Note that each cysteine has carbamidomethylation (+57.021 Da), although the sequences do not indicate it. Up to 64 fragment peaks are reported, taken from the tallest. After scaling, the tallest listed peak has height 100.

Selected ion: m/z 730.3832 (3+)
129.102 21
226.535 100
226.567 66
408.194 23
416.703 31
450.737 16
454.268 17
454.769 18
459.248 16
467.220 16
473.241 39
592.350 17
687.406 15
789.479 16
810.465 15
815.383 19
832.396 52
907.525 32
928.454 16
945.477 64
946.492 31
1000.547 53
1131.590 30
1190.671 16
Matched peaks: {"687.41": "y6", "1000.55": "y10", "1131.59": "y11", "467.22": "b4", "832.40": "b8", "416.70": "b8++", "945.48": "b9", "473.24": "b9++", "129.10": "y1-H2O", "815.38": "b8-NH3", "408.19": "b8-NH3++", "928.45": "b9-NH3", "592.35": "int PGPNII"}
Leading candidate: SIHEPGPNIIMGANAQVALEK
Probability: 90%
Modifications: none
Formula: C95H157N27O30S
Mass error: -1.5 ppm
Intensity explained: 53%
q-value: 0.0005
Residues whose order the peaks leave open: S1-E4, P5-N8, G12-A15, Q16-K21

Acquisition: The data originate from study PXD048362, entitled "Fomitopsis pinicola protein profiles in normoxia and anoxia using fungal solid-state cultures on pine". Sample source (organism): Fomitopsis pinicola. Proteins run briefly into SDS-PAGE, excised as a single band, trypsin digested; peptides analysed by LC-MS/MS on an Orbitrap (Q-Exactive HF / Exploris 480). Enzyme: trypsin. Data acquired on Orbitrap Exploris 480.